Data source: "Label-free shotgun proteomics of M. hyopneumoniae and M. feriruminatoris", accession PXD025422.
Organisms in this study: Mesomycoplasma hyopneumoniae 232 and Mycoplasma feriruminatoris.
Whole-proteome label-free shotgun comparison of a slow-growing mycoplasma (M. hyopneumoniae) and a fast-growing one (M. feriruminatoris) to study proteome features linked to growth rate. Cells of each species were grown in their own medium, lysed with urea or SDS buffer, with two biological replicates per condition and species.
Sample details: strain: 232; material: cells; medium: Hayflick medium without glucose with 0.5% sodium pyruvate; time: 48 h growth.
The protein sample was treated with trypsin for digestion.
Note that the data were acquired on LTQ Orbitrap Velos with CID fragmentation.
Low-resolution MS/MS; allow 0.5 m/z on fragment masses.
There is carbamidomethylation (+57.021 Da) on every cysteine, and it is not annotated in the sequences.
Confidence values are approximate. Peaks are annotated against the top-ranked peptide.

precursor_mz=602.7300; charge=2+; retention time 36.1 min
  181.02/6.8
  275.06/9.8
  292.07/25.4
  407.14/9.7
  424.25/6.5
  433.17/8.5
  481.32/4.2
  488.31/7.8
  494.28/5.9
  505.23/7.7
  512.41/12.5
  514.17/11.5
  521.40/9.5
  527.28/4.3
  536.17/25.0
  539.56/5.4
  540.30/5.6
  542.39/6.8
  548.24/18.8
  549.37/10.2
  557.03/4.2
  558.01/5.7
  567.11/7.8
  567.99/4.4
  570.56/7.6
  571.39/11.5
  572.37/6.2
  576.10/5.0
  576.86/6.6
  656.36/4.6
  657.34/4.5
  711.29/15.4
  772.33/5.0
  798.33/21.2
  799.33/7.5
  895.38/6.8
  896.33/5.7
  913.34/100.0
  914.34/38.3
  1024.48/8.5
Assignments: y3 at 433.17, y4 at 548.24, y5 at 711.29, y6 at 798.33, y7 at 913.34, y8++ at 521.40, b2 at 292.07, b3 at 407.14, b4 at 494.28, b6 at 772.33, y7-H2O at 895.38, y8-H2O++ at 512.41, b2-NH3 at 275.06, y6 M+1 at 799.33, y7 M+1 at 914.34
Match: YQDSYDYNH
Posterior probability: 0.99
Not ruled out: -
PTMs: none
Monoisotopic mass: 1203.4469 Da
Precursor error: -1.2 ppm
Protein's organism: Mesomycoplasma hyopneumoniae